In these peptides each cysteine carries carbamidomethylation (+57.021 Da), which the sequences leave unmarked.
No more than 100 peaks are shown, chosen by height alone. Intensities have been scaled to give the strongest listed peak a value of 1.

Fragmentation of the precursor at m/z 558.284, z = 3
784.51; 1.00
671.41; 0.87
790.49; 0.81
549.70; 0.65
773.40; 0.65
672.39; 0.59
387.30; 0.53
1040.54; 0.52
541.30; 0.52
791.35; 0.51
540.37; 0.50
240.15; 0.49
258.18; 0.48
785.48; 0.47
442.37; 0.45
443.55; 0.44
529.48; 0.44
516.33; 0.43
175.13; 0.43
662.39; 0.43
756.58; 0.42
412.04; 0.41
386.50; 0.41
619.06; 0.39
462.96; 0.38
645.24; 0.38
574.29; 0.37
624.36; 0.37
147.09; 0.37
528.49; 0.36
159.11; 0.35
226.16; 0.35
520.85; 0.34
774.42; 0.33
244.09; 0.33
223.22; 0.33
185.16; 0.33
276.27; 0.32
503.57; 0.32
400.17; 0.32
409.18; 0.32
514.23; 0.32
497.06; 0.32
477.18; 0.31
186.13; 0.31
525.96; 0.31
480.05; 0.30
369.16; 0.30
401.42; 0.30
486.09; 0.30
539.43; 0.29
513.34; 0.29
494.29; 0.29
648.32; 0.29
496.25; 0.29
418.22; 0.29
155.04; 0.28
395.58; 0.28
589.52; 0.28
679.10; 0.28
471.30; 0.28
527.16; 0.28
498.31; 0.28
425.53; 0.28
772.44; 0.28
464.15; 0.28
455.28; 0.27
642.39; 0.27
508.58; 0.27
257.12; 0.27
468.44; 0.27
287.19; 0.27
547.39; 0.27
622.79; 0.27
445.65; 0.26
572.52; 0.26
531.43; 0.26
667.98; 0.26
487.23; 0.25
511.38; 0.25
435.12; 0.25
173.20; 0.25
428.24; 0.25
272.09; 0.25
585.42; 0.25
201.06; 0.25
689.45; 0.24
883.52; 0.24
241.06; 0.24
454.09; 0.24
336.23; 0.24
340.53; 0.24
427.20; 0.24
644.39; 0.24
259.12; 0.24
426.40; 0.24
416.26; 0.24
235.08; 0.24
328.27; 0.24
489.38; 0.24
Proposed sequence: AAEKEAALVQQEEEK
Certainty: confident
Modifications: none | Monoisotopic mass: 1671.8315 Da | Source protein: Spliceosome associated factor 3, U4/U6 recycling protein (Sart3, Q9JLI8) | Residues: 584-598 | Precursor neutral mass: 1671.830 Da | Order taken from the database: A1-A7, Q11-E13
Fragment matches: [(784.51, "b8"), (671.41, "b7"), (790.49, "y6"), (791.35, "y6 iso1"), (785.48, "b8 iso1"), (442.37, "b9 2+"), (662.39, "y5"), (147.09, "y1"), (276.27, "y2"), (772.44, "y6-H2O"), (511.38, "b5-H2O or y13 3+"), (883.52, "b9"), (336.23, "b7 2+"), (644.39, "y5-H2O")]

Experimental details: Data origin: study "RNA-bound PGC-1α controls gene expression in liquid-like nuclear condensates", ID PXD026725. Sample source (organism): Mus musculus. Cleavage enzyme: trypsin. Fragment masses are of low resolution, good to about 0.5 m/z.